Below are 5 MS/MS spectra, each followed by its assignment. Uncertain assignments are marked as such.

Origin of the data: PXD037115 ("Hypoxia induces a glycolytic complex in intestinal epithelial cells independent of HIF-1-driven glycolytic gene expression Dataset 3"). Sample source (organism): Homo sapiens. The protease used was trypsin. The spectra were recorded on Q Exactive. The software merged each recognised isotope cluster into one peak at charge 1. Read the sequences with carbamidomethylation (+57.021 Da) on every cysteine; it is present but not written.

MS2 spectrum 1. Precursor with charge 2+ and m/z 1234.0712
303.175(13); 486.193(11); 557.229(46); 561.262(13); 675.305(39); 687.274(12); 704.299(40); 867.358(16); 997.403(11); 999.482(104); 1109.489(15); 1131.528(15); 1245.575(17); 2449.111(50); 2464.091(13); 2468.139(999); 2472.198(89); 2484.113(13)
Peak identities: 303.175 is y2 +QR | 561.262 is y4 +EE | 675.305 is y5 +N | 999.482 is y8 +PNL | 687.274 is b6-H2O
Top hit: DQQS[Formyl]AFYEILNMPNLNEEQR
P(correct): 0.30
Alternative assignments: [Formyl]-DQQSAFYEILNMPNLNEEQR (0.10)
These differ only in where the modification sits.
Neutral mass: 2466.128 Da

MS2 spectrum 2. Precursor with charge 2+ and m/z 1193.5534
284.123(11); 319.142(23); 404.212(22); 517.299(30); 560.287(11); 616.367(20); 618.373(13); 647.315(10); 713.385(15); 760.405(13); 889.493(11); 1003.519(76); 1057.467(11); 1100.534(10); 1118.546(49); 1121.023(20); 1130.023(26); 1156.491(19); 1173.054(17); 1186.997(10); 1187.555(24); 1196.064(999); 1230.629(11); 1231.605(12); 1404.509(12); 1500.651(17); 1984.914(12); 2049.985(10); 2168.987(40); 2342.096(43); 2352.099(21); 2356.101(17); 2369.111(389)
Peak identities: 404.212 is y4 | 517.299 is y5 +L | 616.367 is y6 +V | 1230.629 is y12 | 319.142 is b3 +NGF | 560.287 is b5 +IQ | 647.315 is b6 +S | 760.405 is b7 +L | 1003.519 is b9 +KD | 1156.491 is b10 +D[Cation:Ca] | 2168.987 is b20 | 713.385 is y7-NH3 | 2049.985 is y19-H2O
Top hit: NGFIQSLKDDPSQSTNVLGEAK with a calcium ion in place of two protons (+37.947 Da); the site is not settled
P(correct): 0.40
Neutral mass: 2385.092 Da

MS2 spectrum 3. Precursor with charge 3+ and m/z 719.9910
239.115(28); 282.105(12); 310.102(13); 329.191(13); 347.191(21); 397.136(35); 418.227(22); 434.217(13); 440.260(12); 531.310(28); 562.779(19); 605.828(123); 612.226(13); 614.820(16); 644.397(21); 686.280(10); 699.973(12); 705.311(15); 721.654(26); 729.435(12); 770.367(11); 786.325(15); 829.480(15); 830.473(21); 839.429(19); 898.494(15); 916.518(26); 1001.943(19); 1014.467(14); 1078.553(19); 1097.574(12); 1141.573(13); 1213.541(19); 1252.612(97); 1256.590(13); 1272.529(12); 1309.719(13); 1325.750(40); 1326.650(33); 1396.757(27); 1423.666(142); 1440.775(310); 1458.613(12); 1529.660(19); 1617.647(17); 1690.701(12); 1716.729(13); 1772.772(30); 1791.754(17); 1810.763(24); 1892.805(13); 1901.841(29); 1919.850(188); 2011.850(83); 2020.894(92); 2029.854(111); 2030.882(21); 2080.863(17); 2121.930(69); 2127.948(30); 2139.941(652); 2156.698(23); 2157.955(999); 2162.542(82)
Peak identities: 440.260 is y4 | 1272.529 is y12 | 1458.613 is y14 +SV | 1529.660 is y15 +A | 1772.772 is y18 +SGV | 1919.850 is y19 +F | 2020.894 is y20 +T | 239.115 is b2 +HT | 786.325 is b16++ | 2011.850 is b20 | 1901.841 is y19-H2O | 1001.943 is y20-H2O++ | 2157.955 is p
Top hit: HTFSGVASVESSSGEAFHVGK and a potassium ion in place of a proton (+37.956 Da), position not fixed by the fragments
P(correct): 0.40
Neutral mass: 2156.951 Da

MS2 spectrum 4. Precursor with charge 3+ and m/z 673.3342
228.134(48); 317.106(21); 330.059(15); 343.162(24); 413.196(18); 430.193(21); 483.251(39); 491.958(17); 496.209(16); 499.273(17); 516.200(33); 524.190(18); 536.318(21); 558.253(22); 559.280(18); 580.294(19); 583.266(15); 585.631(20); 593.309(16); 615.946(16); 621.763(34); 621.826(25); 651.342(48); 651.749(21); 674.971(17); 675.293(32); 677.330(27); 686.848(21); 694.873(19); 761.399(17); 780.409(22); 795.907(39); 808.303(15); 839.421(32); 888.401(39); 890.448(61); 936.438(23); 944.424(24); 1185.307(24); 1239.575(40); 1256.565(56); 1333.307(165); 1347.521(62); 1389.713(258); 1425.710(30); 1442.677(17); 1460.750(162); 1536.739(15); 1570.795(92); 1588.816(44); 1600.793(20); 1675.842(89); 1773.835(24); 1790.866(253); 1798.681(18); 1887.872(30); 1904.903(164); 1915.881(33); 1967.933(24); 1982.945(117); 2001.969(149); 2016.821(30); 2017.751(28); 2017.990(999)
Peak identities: 536.318 is y4 | 651.342 is y5 +N[Deamidated] | 1389.713 is y12 | 1460.750 is y13 +A | 1588.816 is y14 +Q | 1675.842 is y15 +S | 1790.866 is y16 +D | 1904.903 is y17 +N | 228.134 is b2 +LN | 343.162 is b3 +D | 430.193 is b4 +S | 558.253 is b5 +Q | 936.438 is b17++ | 890.448 is y7-NH3 | 686.848 is y12-NH3++ | 1570.795 is y14-H2O | 1773.835 is y16-NH3 | 1887.872 is y17-NH3 | 2017.990 is p
Top hit: LNDSQAPKADAQQN[Deamidated]KFNK
P(correct): 0.85
Alternative assignments: LNDSQAPKADAQQNKFN[Deamidated]K (0.05)
These differ only in where the modification sits.
Organism: Staphylococcus aureus | Neutral mass: 2016.981 Da

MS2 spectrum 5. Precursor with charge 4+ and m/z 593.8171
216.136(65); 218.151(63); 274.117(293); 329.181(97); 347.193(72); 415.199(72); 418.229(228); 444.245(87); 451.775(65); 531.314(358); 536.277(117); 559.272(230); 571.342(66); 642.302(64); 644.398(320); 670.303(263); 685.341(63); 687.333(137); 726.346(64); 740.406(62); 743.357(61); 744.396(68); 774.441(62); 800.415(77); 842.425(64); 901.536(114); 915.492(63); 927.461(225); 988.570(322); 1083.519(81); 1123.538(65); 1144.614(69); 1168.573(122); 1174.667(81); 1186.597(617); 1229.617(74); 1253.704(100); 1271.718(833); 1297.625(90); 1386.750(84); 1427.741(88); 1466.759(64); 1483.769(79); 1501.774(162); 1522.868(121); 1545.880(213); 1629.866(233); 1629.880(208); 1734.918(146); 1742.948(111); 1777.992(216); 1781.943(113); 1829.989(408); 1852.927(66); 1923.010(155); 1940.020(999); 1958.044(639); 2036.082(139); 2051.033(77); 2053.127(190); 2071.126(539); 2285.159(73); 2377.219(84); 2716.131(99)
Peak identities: 218.151 is y2 +AK | 347.193 is y3 +E | 418.229 is y4 +A | 531.314 is y5 +L | 644.398 is y6 +I | 901.536 is y8 +KE | 988.570 is y9 +S | 1174.667 is y11 +SV | 1271.718 is y12 +P | 1386.750 is y13 +D | 1501.774 is y14 +D | 1629.866 is y15 +K | 1742.948 is y16 +L | 1829.989 is y17 +S | 915.492 is y17++ | 1958.044 is y18 +Q | 2071.126 is y19 +I | 415.199 is b4 | 329.181 is y3-H2O | 1253.704 is y12-H2O | 1483.769 is y14-H2O | 1940.020 is y18-H2O | 2053.127 is y19-H2O | 726.346 is b7-NH3 | 1083.519 is b10-H2O | 274.117 is a3 | 216.136 is internal-SK | 444.245 is internal-SLKD
Top hit: N[Ammonia-loss]GFIQSLKDDPSVSKEILAEAK
P(correct): 0.45
Alternative assignments: NGFIQ[Ammonia-loss]SLKDDPSVSKEILAEAK (0.25)
These differ only in where the modification sits.
Neutral mass: 2371.239 Da